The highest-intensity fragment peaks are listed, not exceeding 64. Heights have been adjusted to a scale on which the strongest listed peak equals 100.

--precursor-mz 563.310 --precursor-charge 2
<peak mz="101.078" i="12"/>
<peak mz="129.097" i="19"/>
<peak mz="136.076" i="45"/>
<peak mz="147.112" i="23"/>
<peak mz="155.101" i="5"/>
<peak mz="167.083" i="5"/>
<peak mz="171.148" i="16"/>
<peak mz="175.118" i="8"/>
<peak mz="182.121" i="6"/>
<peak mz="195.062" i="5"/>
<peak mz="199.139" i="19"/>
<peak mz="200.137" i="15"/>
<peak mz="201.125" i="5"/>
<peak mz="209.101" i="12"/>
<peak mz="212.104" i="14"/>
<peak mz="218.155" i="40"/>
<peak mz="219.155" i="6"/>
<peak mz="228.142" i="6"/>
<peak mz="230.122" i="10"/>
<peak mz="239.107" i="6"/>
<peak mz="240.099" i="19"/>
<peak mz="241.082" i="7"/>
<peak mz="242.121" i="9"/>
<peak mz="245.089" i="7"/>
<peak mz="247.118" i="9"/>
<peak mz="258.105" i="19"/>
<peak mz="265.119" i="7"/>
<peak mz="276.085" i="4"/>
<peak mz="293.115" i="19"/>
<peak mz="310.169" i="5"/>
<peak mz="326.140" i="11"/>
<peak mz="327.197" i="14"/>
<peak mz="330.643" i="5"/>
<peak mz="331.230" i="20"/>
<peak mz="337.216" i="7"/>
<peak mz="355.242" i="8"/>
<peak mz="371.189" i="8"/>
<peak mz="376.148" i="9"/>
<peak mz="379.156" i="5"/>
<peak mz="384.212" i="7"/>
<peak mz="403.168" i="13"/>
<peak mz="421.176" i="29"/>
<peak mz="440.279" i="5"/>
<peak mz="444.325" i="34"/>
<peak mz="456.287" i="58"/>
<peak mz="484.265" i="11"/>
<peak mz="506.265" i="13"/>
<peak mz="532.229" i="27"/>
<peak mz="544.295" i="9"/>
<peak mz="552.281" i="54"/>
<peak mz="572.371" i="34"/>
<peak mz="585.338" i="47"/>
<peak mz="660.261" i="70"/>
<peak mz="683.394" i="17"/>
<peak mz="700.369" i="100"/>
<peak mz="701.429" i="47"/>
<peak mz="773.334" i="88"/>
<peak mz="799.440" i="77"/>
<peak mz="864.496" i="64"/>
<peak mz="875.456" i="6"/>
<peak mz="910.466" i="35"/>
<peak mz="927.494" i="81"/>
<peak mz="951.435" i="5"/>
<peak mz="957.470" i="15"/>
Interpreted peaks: y1 = 175.12 | y4 = 456.29 | y5 = 585.34 | y6 = 700.37 | y7 = 799.44 | y8 = 927.49 | b3 = 327.20 | y8-NH3 = 910.47 | a2 = 171.15
Top hit: VVQVDEPALR, confident
Elemental formula: C49H84N14O16 | Cleavages seen: 6 of 9 | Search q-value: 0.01 | Precursor neutral mass: 1124.605 Da

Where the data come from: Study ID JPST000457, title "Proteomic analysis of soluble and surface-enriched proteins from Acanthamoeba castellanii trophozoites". The study profiles proteins of Acanthamoeba castellanii trophozoites to find candidates for immunodiagnosis and host infection. Soluble and surface-enriched protein fractions were separated by SDS-PAGE, and excised gel bands were analysed by LC-MS/MS. Protease for the digest: trypsin.